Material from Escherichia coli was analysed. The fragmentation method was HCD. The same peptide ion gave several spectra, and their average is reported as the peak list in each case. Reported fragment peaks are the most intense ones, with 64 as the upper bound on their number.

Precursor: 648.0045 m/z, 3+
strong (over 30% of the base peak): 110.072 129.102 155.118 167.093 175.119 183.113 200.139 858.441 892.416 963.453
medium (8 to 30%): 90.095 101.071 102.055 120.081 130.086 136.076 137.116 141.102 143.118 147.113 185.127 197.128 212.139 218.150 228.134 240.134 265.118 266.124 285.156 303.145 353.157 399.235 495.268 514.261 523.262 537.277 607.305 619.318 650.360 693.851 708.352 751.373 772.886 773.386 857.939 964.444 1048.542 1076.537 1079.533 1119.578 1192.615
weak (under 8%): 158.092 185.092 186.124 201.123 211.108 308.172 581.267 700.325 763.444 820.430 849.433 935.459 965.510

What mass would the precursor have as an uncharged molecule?
In daltons, 1940.992, from (m/z − 1.00728) × 3.

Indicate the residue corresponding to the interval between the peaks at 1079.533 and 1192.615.
The difference is 113.082, which corresponds to leucine or isoleucine (L/I), residue mass 113.084.

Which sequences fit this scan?
NIGISAH[Carbamidomethyl]IDAGKTTTTER
Conf.: very strong, 98%

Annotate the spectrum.
* 200.14 = a2
* 110.07 = immonium H
* 175.12 = y1
* 858.44 = y16²⁺+i
* 1079.53 = y10
* 857.94 = y16²⁺
* 228.13 = b2
* 708.35 = y6
* 1192.62 = y11
* 773.39 = y14²⁺+i
* 353.16 = internal SAH[Carbamidomethyl]
* 772.89 = y14²⁺
* 693.85 = y12²⁺
* 607.31 = y5
* 102.06 = immonium E
* 285.16 = b3
* 211.11 = b2-NH3
* 820.43 = y15-H2O²⁺
* 158.09 = y1-NH3
* 849.43 = y16-NH3²⁺

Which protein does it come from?
Elongation factor G (fusA, P0A6M8), residues 12 to 29.